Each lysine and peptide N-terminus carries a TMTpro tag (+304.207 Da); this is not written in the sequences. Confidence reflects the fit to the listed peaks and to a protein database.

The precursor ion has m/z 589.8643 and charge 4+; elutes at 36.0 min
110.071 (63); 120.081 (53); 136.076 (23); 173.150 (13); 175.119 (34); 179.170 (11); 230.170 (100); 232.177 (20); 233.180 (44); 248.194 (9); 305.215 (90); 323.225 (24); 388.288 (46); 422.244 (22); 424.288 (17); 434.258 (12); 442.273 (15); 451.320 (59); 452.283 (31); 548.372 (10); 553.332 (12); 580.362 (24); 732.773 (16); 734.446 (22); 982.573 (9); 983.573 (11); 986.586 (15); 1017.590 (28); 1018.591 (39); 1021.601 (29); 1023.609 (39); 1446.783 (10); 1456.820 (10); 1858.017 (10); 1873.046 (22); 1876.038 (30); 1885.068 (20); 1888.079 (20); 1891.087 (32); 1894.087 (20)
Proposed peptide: FTKVEMKEK - 0.99
Calculated mass: 2355.4342 Da
Precursor mass error: -2.6 ppm
Matched intensity: 26%
Cleavages seen: 4 of 8
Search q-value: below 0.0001
Species: Homo sapiens
Measured neutral mass: 2355.428 Da
Marked peaks:
110.071 (63) [?]; 120.081 (53) [imm F]; 136.076 (23) [?]; 173.150 (13) [?]; 175.119 (34) [?]; 179.170 (11) [?]; 230.170 (100) [?]; 232.177 (20) [?]; 233.180 (44) [?]; 248.194 (9) [?]; 305.215 (90) [intact tag]; 323.225 (24) [?]; 388.288 (46) [?]; 422.244 (22) [?]; 424.288 (17) [a1]; 434.258 (12) [?]; 442.273 (15) [?]; 451.320 (59) [y1]; 452.283 (31) [b1]; 548.372 (10) [?]; 553.332 (12) [b2]; 580.362 (24) [y2]; 732.773 (16) [?]; 734.446 (22) [?]; 982.573 (9) [?]; 983.573 (11) [?]; 986.586 (15) [?]; 1017.590 (28) [?]; 1018.591 (39) [?]; 1021.601 (29) [?]; 1023.609 (39) [?]; 1446.783 (10) [?]; 1456.820 (10) [?]; 1858.017 (10) [?]; 1873.046 (22) [?]; 1876.038 (30) [?]; 1885.068 (20) [?]; 1888.079 (20) [?]; 1891.087 (32) [?]; 1894.087 (20) [?]

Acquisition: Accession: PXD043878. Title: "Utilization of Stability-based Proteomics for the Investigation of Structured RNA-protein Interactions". Sample origin: Homo sapiens. Experimental condition: strain: LNCaP; material: nuclear lysate. The digesting enzyme was trypsin. How were the spectra acquired? On Orbitrap Exploris 480, using HCD.